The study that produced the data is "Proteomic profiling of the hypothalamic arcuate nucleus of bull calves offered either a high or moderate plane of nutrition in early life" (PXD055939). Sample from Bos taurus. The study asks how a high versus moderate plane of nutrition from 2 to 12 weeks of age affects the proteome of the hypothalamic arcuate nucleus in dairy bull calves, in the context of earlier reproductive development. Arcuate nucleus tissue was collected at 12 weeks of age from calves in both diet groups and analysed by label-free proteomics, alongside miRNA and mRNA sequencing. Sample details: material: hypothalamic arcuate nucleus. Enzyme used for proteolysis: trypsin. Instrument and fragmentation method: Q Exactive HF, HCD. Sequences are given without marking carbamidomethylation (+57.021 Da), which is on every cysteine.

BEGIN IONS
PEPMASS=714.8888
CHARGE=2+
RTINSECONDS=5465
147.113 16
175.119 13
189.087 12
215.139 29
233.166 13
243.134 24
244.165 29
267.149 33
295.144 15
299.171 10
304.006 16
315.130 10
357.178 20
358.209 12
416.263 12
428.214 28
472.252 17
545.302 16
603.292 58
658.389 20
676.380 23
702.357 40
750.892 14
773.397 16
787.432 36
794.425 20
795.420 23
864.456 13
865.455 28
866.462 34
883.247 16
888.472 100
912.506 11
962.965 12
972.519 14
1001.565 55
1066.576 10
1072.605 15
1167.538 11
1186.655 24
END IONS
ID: LENALTELEQLR (confidence 0.99)
Modifications: none
Elemental formula: C61H105N17O22
Cleavages seen: 9 of 11
Labelled peaks: [(175.12, "y1"), (215.14, "a2"), (243.13, "b2"), (299.17, "internal NAL"), (315.13, "internal ENA"), (357.18, "b3"), (416.26, "y3"), (428.21, "b4"), (545.30, "y4"), (658.39, "y5"), (787.43, "y6"), (866.46, "b8-H2O"), (888.47, "y7"), (1001.57, "y8"), (1072.61, "y9"), (1186.66, "y10")]